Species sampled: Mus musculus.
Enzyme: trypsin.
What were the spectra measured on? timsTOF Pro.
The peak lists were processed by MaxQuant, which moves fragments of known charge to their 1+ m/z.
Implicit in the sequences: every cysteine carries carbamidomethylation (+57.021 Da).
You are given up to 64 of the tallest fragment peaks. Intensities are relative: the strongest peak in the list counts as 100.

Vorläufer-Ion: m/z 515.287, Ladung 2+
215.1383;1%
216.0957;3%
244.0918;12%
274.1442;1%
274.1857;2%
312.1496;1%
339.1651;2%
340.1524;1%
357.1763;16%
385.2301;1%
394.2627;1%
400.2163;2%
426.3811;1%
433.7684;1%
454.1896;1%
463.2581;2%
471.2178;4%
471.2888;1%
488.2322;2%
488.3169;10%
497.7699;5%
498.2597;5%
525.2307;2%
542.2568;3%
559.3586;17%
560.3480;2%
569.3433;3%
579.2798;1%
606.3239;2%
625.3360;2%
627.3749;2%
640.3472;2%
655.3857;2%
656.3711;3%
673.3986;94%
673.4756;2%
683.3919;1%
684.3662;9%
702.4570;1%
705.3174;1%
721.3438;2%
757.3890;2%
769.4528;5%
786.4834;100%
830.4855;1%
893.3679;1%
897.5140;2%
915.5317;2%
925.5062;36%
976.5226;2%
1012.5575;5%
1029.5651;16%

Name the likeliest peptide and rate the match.
NELNAK(+86.04)VR (90%)

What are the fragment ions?
y6+ 786.4834
y5+ 673.3986
y4+ 559.3586
b3+ 357.1763
parent+ 1029.5651
b2+ 244.0918
y3+ 488.3169
y6-NH3+ 769.4528
b4+ 471.2178
a2+ 216.0957
b5+ 542.2568
y5-NH3+ 656.3711
b5-NH3+ 525.2307
y2+ 274.1857
b3-H2O+ 339.1651
y7-H2O+ 897.5140
y7+ 915.5317
int(NAK(+86.04)) 400.2163
b3-NH3+ 340.1524
y3-NH3+ 471.2888
b4-NH3+ 454.1896
y6-NH3++ 385.2301

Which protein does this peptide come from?
26S proteasome regulatory subunit 8 (Psmc5, P62196), residues 50 to 57.

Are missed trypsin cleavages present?
No.